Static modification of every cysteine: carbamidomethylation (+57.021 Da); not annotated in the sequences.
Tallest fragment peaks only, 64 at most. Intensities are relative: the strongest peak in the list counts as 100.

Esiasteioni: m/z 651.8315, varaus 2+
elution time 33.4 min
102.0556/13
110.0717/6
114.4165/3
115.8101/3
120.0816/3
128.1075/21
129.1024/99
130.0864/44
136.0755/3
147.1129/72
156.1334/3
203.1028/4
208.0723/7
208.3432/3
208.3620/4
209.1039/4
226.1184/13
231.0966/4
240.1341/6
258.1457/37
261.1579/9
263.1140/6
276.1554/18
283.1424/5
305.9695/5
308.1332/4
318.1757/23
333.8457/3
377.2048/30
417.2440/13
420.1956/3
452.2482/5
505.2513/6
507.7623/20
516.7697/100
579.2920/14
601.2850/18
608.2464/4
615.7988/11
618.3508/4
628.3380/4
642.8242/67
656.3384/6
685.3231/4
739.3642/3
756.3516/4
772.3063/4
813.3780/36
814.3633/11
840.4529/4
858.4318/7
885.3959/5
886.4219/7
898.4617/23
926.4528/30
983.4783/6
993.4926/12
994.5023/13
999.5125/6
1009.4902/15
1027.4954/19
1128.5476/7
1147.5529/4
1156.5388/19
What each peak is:
147.1129  y(1)
276.1554  y(2)
377.2048  y(3)
618.3508  y(6)
452.2482  y(8)^2
516.7697  y(9)^2
1147.5529  y(10)
685.3231  b(5)
756.3516  b(6)
813.3780  b(7)
926.4528  b(8)
1027.4954  b(9)
1156.5388  b(10)
129.1024  y(1)-H2O
130.0864  y(1)-NH3
258.1457  y(2)-H2O
507.7623  y(9)-H2O^2
1009.4902  b(9)-H2O
505.2513  b(9)-H2O^2
128.1075  a(1)
898.4617  a(8)
999.5125  a(9)
1128.5476  a(10)
642.8242  p-H2O^2
203.1028  TE-CO internal
231.0966  TE internal
102.0556  imm(E)
Sequences that fit:
#1 (ac)-LDEREAGITEK (confidence 90%)
Modifications: acetylation on the N-terminus
Elemental formula: C54H91N15O22
Calculated mass: 1301.6463 Da
Mass error: +1.6 ppm
Cleavages seen: 9 of 10
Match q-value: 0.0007
Protein: Triosephosphate isomerase (TPI1, P60174)
Protein positions: 132-142
Protein's organism: Homo sapiens

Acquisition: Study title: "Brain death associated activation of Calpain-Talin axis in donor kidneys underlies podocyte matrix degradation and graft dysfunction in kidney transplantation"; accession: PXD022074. Sample from Homo sapiens. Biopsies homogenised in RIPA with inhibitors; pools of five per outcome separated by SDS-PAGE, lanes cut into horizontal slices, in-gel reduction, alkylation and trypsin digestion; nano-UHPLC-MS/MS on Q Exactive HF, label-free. Sample details: run type: fraction series; material: kidney cortex biopsy, pooled; fraction: gel slice 19. Digestion: trypsin. Data were collected on Q Exactive HF.